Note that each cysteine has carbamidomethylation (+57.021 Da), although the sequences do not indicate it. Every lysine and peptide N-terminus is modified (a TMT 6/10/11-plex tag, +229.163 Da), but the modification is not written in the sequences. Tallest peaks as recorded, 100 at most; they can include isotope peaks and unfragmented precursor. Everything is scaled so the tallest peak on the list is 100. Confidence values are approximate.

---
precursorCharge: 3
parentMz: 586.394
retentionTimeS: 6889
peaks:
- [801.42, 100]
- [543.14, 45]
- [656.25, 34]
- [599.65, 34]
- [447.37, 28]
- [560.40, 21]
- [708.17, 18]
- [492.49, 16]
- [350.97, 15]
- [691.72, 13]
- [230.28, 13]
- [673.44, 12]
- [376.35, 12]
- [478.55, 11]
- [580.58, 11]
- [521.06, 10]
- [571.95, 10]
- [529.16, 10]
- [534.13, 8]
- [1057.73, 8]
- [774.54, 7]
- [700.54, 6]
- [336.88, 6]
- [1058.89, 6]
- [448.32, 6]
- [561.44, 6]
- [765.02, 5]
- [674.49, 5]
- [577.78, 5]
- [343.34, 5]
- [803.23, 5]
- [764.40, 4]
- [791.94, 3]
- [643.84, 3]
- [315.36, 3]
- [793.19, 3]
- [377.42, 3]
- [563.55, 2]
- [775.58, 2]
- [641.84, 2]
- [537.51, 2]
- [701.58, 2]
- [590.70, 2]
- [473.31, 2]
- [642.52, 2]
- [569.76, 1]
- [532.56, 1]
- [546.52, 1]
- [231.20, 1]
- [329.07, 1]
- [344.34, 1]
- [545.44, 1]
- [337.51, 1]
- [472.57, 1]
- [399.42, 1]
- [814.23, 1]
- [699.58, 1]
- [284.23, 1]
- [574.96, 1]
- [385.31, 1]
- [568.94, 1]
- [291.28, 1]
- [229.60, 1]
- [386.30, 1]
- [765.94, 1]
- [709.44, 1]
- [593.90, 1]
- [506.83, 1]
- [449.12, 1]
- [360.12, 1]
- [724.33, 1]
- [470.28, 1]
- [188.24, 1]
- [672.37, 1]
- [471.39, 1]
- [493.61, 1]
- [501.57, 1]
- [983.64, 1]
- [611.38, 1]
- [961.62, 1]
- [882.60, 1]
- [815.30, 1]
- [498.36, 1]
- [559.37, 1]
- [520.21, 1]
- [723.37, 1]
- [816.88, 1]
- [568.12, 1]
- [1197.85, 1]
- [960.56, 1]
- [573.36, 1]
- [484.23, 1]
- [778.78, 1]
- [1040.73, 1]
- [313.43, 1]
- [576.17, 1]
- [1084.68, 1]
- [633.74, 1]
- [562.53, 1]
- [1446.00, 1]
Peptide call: IKPWTLLAK, very strong
PTMs: only the fixed ones | Intensity explained: 61% | Bonds covered: 7 of 8 | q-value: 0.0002 | Protein: NAD-dependent epimerase/dehydratase family protein (PAPYR_2414, A0ABQ8USP5) | Neutral mass: 1756.160 Da
Peak assignments: 315.36 a1 | 343.34 b1 | 350.97 b2 2+ | 376.35 y1 | 377.42 y1 iso1 | 447.37 y2 | 448.32 y2 iso1 | 492.49 b4 2+ | 521.06 y7-NH3 2+ | 529.16 y7 2+ | 534.13 b5-H2O 2+ | 543.14 b5 2+ | 560.40 y3 | 561.44 y3 iso1 | 580.58 precursor-H2O 3+ | 599.65 b6 2+ | 656.25 b7 2+ | 673.44 y4 | 674.49 y4 iso1 | 691.72 b8 2+ | 700.54 b2 | 701.58 b2 iso1 | 708.17 y8 2+ | 774.54 y5 | 775.58 y5 iso1 | 1057.73 y7 | 1058.89 y7 iso1

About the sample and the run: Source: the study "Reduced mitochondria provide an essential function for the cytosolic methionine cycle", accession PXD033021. The sample was obtained from Paratrimastix pyriformis. Experimental condition: material: cells; tmt channels: differential centrifugation subcellular fractions (LOPIT). The protease here was trypsin. Acquisition: CID on Orbitrap Fusion. Expect fragment mass errors of up to 0.5 m/z.